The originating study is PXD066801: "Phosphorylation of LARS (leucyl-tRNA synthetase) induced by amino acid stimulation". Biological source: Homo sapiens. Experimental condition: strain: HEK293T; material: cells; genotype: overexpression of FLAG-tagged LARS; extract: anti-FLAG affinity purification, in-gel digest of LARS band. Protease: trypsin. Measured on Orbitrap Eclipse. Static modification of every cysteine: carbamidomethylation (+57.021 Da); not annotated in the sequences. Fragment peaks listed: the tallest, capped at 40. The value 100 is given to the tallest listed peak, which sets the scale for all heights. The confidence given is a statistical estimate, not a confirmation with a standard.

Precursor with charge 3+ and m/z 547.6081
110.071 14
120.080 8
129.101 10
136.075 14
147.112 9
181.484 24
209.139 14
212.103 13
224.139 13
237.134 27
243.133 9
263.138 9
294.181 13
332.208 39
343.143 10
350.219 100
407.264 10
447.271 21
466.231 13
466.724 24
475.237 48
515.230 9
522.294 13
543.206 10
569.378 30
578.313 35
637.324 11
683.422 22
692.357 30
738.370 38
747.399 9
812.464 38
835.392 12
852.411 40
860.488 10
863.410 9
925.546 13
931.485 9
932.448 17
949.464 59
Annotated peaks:
y1 +K 147.11
y2 +F 294.18
y3 +L 407.26
y4 +D 522.29
y5 +D 637.32
y6 +T 738.37
y7 +N 852.41
y8 +P 949.46
y8²⁺ 475.24
b2 +HV 237.13
b3 +I 350.22
b4 +P 447.27
b4²⁺ 224.14
b5 +M 578.31
b6 +N 692.36
y1-H2O 129.10
y7-NH3 835.39
y8-H2O²⁺ 466.23
y8-NH3²⁺ 466.72
b3-H2O 332.21
a2 209.14
int(NP) 212.10
int(PMN) 343.14
int(PNTDD) 543.21
imm. H 110.07
imm. F 120.08
Candidates:
* HVIPMNPNTDDLFK (prob. 99%)
Chemical formula: C73H113N19O22S; Calculated mass: 1639.8028 Da; Matched intensity: 74%; Bonds covered: 12 of 13; Protein match: Plastin-3 (PLS3, P13797); Residues whose order the peaks leave open: H1-V2
Likely interfering peptide: GLIENPALLR, 2+, precursor 548.33. Ions: y5 569.38, y6 683.42, y7 812.46, y8 925.55